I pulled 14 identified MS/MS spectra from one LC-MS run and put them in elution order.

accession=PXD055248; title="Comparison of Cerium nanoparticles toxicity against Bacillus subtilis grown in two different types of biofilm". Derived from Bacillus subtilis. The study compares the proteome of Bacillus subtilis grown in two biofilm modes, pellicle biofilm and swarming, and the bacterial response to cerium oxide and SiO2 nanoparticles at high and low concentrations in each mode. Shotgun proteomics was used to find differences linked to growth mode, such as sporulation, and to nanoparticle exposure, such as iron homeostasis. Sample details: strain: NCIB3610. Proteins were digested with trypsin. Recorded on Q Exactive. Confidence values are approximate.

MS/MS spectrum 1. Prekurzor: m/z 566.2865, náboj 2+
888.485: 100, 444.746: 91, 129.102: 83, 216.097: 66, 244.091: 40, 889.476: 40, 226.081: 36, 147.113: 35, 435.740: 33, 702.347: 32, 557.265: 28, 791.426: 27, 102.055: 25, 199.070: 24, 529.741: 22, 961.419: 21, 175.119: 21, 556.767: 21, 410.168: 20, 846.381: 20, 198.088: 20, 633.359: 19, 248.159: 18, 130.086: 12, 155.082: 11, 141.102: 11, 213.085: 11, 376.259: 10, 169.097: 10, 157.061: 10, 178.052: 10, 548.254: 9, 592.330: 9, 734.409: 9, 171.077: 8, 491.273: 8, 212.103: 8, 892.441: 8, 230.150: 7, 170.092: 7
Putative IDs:
- NEPGTGTVSAAK | fairly high
Formula: C46H78N14O19; Theoretical neutral mass: 1130.5568 Da; Share of listed intensity explained: 59%; Measured neutral mass: 1130.558 Da; Stretches of unproven order: N1-E2, G6-A11
Fragment annotation: 147.11 -> y1; 633.36 -> y7; 734.41 -> y8; 791.43 -> y9; 888.49 -> y10; 444.75 -> y10²⁺; 244.09 -> b2; 129.10 -> y1-H2O; 130.09 -> y1-NH3; 435.74 -> y10-H2O²⁺; 226.08 -> b2-H2O; 216.10 -> a2; 155.08 -> internal PG; 102.06 -> imm. E

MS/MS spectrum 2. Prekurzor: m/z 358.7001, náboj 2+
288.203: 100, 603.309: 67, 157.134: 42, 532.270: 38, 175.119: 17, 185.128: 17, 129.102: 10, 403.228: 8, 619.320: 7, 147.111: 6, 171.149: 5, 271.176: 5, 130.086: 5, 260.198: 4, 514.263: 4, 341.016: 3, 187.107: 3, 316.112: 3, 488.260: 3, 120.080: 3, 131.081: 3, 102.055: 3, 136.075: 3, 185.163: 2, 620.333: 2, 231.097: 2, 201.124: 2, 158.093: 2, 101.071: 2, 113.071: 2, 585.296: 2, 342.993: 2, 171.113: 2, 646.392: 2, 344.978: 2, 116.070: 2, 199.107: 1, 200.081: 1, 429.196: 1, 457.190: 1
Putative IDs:
- LANAEAK | fairly high
Formula: C30H53N9O11; Theoretical neutral mass: 715.3865 Da; Share of listed intensity explained: 51%; Measured neutral mass: 715.386 Da; Stretches of unproven order: N3-A6
Fragment annotation: 147.11 -> y1; 532.27 -> y5; 603.31 -> y6; 185.13 -> b2; 129.10 -> y1-H2O; 130.09 -> y1-NH3; 201.12 -> y2-NH3; 514.26 -> y5-H2O; 585.30 -> y6-H2O; 157.13 -> a2; 271.18 -> a3; 102.06 -> imm. E

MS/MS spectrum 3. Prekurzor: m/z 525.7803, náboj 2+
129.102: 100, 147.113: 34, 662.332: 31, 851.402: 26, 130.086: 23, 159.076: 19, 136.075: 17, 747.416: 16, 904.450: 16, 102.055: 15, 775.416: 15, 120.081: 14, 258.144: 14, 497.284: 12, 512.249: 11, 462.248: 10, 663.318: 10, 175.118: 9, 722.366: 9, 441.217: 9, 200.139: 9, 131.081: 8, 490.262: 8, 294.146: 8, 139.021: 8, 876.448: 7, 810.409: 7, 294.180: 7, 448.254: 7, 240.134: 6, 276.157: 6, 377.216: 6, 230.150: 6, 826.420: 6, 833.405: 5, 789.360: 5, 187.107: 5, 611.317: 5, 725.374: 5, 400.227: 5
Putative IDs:
- RDLYNIEK | fairly high
Formula: C46H75N13O15; Theoretical neutral mass: 1049.5506 Da; Share of listed intensity explained: 55%; Measured neutral mass: 1049.546 Da; Stretches of unproven order: R1-N5
Fragment annotation: 147.11 -> y1; 276.16 -> y2; 662.33 -> b5; 775.42 -> b6; 904.45 -> b7; 129.10 -> y1-H2O; 130.09 -> y1-NH3; 258.14 -> y2-H2O; 876.45 -> y7-H2O; 747.42 -> a6; 102.06 -> imm. E; 136.08 -> imm. Y

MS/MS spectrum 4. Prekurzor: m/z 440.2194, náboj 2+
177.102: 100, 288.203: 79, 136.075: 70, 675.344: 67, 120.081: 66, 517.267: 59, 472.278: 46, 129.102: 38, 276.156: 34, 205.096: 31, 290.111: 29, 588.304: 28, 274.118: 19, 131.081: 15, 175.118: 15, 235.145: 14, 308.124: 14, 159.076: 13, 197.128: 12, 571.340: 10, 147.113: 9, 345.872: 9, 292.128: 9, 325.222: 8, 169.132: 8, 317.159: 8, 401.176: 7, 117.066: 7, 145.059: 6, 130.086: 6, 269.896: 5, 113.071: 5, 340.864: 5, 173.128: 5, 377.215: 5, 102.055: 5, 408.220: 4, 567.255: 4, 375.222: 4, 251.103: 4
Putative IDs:
- GFSAGGDIR | high
Formula: C37H58N12O13; Theoretical neutral mass: 878.4246 Da; Share of listed intensity explained: 57%; Measured neutral mass: 878.424 Da; Stretches of unproven order: G1-F2, G5-D7
Fragment annotation: 175.12 -> y1; 288.20 -> y2; 517.27 -> y5; 588.30 -> y6; 675.34 -> y7; 205.10 -> b2; 292.13 -> b3; 274.12 -> b3-H2O; 177.10 -> a2; 131.08 -> internal SA-CO; 159.08 -> internal SA; 120.08 -> imm. F

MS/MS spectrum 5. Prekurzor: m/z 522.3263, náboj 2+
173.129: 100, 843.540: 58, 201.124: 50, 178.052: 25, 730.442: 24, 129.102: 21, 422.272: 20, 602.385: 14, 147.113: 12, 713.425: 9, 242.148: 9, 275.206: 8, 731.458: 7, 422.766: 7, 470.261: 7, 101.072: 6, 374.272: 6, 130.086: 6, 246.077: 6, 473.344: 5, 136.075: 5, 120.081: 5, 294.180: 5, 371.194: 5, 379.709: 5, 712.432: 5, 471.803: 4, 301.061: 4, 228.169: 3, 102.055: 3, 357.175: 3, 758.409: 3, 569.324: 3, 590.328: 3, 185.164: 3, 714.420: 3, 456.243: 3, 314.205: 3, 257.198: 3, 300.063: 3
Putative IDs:
- TVIQEVVKK | high
Formula: C47H86N12O14; Theoretical neutral mass: 1042.6386 Da; Share of listed intensity explained: 82%; Measured neutral mass: 1042.638 Da; Stretches of unproven order: none
Fragment annotation: 147.11 -> y1; 275.21 -> y2; 374.27 -> y3; 473.34 -> y4; 602.39 -> y5; 730.44 -> y6; 843.54 -> y7; 422.27 -> y7²⁺; 471.80 -> y8²⁺; 201.12 -> b2; 314.21 -> b3; 129.10 -> y1-H2O; 130.09 -> y1-NH3; 257.20 -> y2-H2O; 712.43 -> y6-H2O; 713.43 -> y6-NH3; 173.13 -> a2; 228.17 -> internal VK; 242.15 -> internal IQ; 357.18 -> internal QEV; 371.19 -> internal IQE; 456.24 -> internal QEVV; 470.26 -> internal VIQE; 101.07 -> imm. Q; 102.06 -> imm. E

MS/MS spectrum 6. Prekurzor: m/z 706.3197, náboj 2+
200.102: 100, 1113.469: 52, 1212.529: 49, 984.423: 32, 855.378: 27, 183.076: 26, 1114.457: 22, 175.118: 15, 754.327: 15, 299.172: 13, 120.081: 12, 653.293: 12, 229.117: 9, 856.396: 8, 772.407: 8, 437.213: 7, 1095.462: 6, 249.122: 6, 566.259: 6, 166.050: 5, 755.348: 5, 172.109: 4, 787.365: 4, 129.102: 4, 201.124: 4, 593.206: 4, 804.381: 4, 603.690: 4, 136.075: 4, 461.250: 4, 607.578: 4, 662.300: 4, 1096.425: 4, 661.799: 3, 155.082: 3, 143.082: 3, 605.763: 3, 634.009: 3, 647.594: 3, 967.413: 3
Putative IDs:
- AQVEETTSEFDR | high
Formula: C58H90N16O25; Theoretical neutral mass: 1410.6263 Da; Share of listed intensity explained: 80%; Measured neutral mass: 1410.625 Da; Stretches of unproven order: A1-Q2, F10-D11
Fragment annotation: 175.12 -> y1; 437.21 -> y3; 566.26 -> y4; 653.29 -> y5; 754.33 -> y6; 855.38 -> y7; 984.42 -> y8; 1113.47 -> y9; 1212.53 -> y10; 200.10 -> b2; 299.17 -> b3; 967.41 -> y8-NH3; 1095.46 -> y9-H2O; 1096.43 -> y9-NH3; 661.80 -> y11-H2O²⁺; 662.30 -> y11-NH3²⁺; 183.08 -> b2-NH3; 172.11 -> a2; 201.12 -> internal VE-CO; 229.12 -> internal VE; 120.08 -> imm. F

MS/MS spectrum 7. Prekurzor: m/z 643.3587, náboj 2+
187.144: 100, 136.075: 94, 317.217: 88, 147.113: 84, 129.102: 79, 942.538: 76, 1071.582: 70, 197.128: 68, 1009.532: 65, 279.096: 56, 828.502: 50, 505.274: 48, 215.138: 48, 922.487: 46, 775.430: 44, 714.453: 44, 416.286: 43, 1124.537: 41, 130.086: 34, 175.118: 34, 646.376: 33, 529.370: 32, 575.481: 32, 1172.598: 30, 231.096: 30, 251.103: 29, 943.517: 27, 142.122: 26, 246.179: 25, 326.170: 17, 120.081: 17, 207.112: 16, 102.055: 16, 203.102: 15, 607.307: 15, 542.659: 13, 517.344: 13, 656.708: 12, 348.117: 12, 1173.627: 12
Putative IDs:
- ITENNGQLVAVK | high
Formula: C55H96N16O19; Theoretical neutral mass: 1284.7038 Da; Share of listed intensity explained: 56%; Measured neutral mass: 1284.703 Da; Stretches of unproven order: I1-T2, G6-Q7
Fragment annotation: 147.11 -> y1; 246.18 -> y2; 317.22 -> y3; 416.29 -> y4; 529.37 -> y5; 714.45 -> y7; 828.50 -> y8; 942.54 -> y9; 1071.58 -> y10; 215.14 -> b2; 129.10 -> y1-H2O; 130.09 -> y1-NH3; 197.13 -> b2-H2O; 326.17 -> b3-H2O; 187.14 -> a2; 203.10 -> internal TE-CO; 231.10 -> internal TE; 102.06 -> imm. E

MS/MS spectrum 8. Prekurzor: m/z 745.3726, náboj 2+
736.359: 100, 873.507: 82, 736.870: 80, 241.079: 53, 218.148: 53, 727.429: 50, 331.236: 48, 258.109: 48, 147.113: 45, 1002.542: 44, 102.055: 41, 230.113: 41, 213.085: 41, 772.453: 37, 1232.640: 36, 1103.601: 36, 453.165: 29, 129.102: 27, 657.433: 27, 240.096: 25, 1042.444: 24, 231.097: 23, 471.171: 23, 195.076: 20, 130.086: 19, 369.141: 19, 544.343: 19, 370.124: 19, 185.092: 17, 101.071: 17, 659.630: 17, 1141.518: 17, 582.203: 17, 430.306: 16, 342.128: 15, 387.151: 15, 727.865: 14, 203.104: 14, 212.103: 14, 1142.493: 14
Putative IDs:
- QEETETDLNVLAK | high
Formula: C62H104N16O26; Theoretical neutral mass: 1488.7308 Da; Share of listed intensity explained: 82%; Measured neutral mass: 1488.731 Da; Stretches of unproven order: Q1-E2
Fragment annotation: 147.11 -> y1; 218.15 -> y2; 331.24 -> y3; 430.31 -> y4; 544.34 -> y5; 657.43 -> y6; 772.45 -> y7; 873.51 -> y8; 1002.54 -> y9; 1103.60 -> y10; 1232.64 -> y11; 258.11 -> b2; 387.15 -> b3; 129.10 -> y1-H2O; 130.09 -> y1-NH3; 240.10 -> b2-H2O; 241.08 -> b2-NH3; 369.14 -> b3-H2O; 370.12 -> b3-NH3; 471.17 -> b4-NH3; 1042.44 -> b9-H2O; 1141.52 -> b10-H2O; 1142.49 -> b10-NH3; 101.07 -> a1; 230.11 -> a2; 736.36 -> parent-H2O²⁺; 736.87 -> parent-NH3²⁺; 203.10 -> internal ET-CO; 231.10 -> internal ET; 102.06 -> imm. E

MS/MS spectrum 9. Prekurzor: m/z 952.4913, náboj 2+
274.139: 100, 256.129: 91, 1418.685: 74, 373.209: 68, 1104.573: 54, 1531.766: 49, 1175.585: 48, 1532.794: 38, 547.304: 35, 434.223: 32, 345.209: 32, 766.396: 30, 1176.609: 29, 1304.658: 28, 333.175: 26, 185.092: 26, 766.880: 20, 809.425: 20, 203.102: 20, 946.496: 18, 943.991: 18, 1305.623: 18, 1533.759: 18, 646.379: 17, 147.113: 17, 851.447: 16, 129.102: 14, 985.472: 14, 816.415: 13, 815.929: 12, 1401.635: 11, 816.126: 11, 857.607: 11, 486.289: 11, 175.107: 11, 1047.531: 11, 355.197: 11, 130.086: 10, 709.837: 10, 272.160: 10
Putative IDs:
- TTAVLNEAGTHYVLTGEK | high
Formula: C83H134N22O29; Theoretical neutral mass: 1902.9687 Da; Share of listed intensity explained: 80%; Measured neutral mass: 1902.968 Da; Stretches of unproven order: G16-E17
Fragment annotation: 147.11 -> y1; 333.18 -> y3; 434.22 -> y4; 547.30 -> y5; 646.38 -> y6; 809.43 -> y7; 946.50 -> y8; 1047.53 -> y9; 1104.57 -> y10; 1175.59 -> y11; 1304.66 -> y12; 1418.69 -> y13; 709.84 -> y13²⁺; 1531.77 -> y14; 766.40 -> y14²⁺; 815.93 -> y15²⁺; 851.45 -> y16²⁺; 203.10 -> b2; 274.14 -> b3; 373.21 -> b4; 486.29 -> b5; 129.10 -> y1-H2O; 130.09 -> y1-NH3; 185.09 -> b2-H2O; 256.13 -> b3-H2O; 355.20 -> b4-H2O; 175.11 -> a2; 943.99 -> parent-NH3²⁺; 272.16 -> internal TAV

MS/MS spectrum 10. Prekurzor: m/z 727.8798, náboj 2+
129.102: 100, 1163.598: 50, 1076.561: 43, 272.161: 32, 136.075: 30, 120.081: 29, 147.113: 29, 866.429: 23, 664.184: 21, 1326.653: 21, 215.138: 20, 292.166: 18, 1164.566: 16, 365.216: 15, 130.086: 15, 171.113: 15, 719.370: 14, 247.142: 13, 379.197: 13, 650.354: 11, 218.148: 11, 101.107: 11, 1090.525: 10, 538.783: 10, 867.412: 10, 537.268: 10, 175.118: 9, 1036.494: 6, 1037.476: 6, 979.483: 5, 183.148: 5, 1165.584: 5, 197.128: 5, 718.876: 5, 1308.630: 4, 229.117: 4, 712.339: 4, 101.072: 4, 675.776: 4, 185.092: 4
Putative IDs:
- KYSPISELGDFAK | high
Formula: C67H103N15O21; Theoretical neutral mass: 1453.7453 Da; Share of listed intensity explained: 74%; Measured neutral mass: 1453.745 Da; Stretches of unproven order: P4-I5, S6-E7, G9-D10
Fragment annotation: 147.11 -> y1; 218.15 -> y2; 365.22 -> y3; 537.27 -> y5; 650.35 -> y6; 866.43 -> y8; 1076.56 -> y10; 538.78 -> y10²⁺; 1163.60 -> y11; 1326.65 -> y12; 292.17 -> b2; 379.20 -> b3; 1090.53 -> b10; 1308.63 -> b12; 129.10 -> y1-H2O; 130.09 -> y1-NH3; 101.11 -> a1; 718.88 -> parent-H2O²⁺; 719.37 -> parent-NH3²⁺; 171.11 -> internal LG; 185.09 -> internal SP; 120.08 -> imm. F; 136.08 -> imm. Y

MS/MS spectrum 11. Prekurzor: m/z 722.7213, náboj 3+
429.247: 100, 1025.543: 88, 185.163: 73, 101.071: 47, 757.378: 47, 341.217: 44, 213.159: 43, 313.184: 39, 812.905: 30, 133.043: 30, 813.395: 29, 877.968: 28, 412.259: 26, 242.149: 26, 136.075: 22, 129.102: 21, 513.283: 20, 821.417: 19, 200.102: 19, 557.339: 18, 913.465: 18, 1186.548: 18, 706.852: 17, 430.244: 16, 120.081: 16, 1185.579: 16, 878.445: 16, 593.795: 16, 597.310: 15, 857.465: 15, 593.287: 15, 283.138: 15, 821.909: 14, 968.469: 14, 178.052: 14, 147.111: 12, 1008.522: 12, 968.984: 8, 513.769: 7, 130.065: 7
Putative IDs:
- VLQALQTGGLC(+57.02)PANWKPGQK | high
Formula: C96H156N28O27S; Theoretical neutral mass: 2165.1415 Da; Share of listed intensity explained: 82%; Measured neutral mass: 2165.142 Da; Stretches of unproven order: V1-L2, G8-L10, P12-A13, N14-W15, P17-Q19
Fragment annotation: 147.11 -> y1; 429.25 -> y4; 557.34 -> y5; 857.47 -> y7; 1025.54 -> y9; 513.28 -> y9²⁺; 1185.58 -> y10; 593.29 -> y10²⁺; 706.85 -> y13²⁺; 757.38 -> y14²⁺; 821.42 -> y15²⁺; 877.97 -> y16²⁺; 913.47 -> y17²⁺; 213.16 -> b2; 341.22 -> b3; 412.26 -> b4; 129.10 -> y1-H2O; 1008.52 -> y9-NH3; 812.91 -> y15-NH3²⁺; 968.98 -> y18-NH3²⁺; 185.16 -> a2; 200.10 -> internal QA; 242.15 -> internal LQ; 283.14 -> internal PAN; 313.18 -> internal LQA; 597.31 -> internal PANWK; 101.07 -> imm. Q; 133.04 -> imm. C(cam)

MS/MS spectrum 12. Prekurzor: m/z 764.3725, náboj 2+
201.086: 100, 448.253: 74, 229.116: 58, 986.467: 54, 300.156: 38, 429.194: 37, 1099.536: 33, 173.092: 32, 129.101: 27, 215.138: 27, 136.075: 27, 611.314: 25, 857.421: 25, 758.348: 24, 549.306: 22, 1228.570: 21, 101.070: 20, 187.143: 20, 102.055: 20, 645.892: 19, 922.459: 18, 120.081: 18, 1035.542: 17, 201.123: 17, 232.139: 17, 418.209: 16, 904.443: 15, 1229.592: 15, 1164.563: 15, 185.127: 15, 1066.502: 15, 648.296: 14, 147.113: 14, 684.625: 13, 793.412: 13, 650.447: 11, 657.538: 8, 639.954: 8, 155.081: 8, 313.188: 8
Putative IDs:
- AEVEIEVM(+15.99)YPGFK | high
Formula: C70H106N14O22S; Theoretical neutral mass: 1526.7327 Da; Share of listed intensity explained: 70%; Measured neutral mass: 1526.730 Da; Stretches of unproven order: A1-E2, P10-F12
Fragment annotation: 147.11 -> y1; 448.25 -> y4; 611.31 -> y5; 758.35 -> y6; 857.42 -> y7; 986.47 -> y8; 1099.54 -> y9; 1228.57 -> y10; 201.09 -> b2; 300.16 -> b3; 429.19 -> b4; 129.10 -> y1-H2O; 922.46 -> y8-CH4SO; 1035.54 -> y9-CH4SO; 173.09 -> a2; 155.08 -> internal PG; 201.12 -> internal EV-CO; 229.12 -> internal EV; 102.06 -> imm. E; 120.08 -> imm. F; 136.08 -> imm. Y

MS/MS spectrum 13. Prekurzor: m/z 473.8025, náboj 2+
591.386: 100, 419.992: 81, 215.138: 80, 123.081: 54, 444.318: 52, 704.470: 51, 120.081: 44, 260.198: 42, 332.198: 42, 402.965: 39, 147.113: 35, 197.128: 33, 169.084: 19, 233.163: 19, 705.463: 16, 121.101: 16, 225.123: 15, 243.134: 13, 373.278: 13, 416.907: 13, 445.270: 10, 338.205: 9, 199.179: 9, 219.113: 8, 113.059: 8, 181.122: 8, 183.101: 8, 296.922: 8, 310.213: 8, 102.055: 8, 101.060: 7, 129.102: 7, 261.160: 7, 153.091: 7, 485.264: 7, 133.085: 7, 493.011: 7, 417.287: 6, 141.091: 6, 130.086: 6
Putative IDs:
- ELIFAILK | high
Formula: C47H79N9O11; Theoretical neutral mass: 945.5899 Da; Share of listed intensity explained: 59%; Measured neutral mass: 945.590 Da; Stretches of unproven order: E1-L2
Fragment annotation: 147.11 -> y1; 260.20 -> y2; 373.28 -> y3; 444.32 -> y4; 591.39 -> y5; 704.47 -> y6; 243.13 -> b2; 129.10 -> y1-H2O; 130.09 -> y1-NH3; 225.12 -> b2-H2O; 338.21 -> b3-H2O; 102.06 -> a1; 215.14 -> a2; 219.11 -> internal FA; 233.16 -> internal IF-CO; 261.16 -> internal IF; 332.20 -> internal IFA; 120.08 -> imm. F

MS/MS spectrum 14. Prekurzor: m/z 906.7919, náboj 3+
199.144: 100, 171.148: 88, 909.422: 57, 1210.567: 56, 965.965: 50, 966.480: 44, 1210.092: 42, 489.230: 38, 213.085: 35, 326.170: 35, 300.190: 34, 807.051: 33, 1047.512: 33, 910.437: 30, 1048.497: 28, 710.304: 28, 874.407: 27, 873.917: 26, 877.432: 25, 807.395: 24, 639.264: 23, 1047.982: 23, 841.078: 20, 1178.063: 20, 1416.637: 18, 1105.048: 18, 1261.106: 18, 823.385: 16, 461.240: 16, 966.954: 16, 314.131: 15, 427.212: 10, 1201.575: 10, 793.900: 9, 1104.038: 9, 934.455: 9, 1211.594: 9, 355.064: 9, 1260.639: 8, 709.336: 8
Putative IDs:
- VVTPDLYIAC(+57.02)GISGAIQHLAGM(+15.99)SNSK | fairly high
Formula: C117H192N32O38S2; Theoretical neutral mass: 2717.3517 Da; Share of listed intensity explained: 61%; Measured neutral mass: 2717.354 Da; Stretches of unproven order: P4-D5, G11-H18, G21-K26
Fragment annotation: 639.26 -> y6; 710.30 -> y7; 823.39 -> y8; 793.90 -> y16²⁺; 873.92 -> y17²⁺; 909.42 -> y18²⁺; 965.97 -> y19²⁺; 1047.51 -> y20²⁺; 1104.04 -> y21²⁺; 1210.09 -> y23²⁺; 1260.64 -> y24²⁺; 199.14 -> b2; 300.19 -> b3; 877.43 -> y18-CH4SO²⁺; 1201.58 -> y23-NH3²⁺; 171.15 -> a2; 213.09 -> internal PD; 314.13 -> internal TPD; 326.17 -> internal PDL; 489.23 -> internal PDLY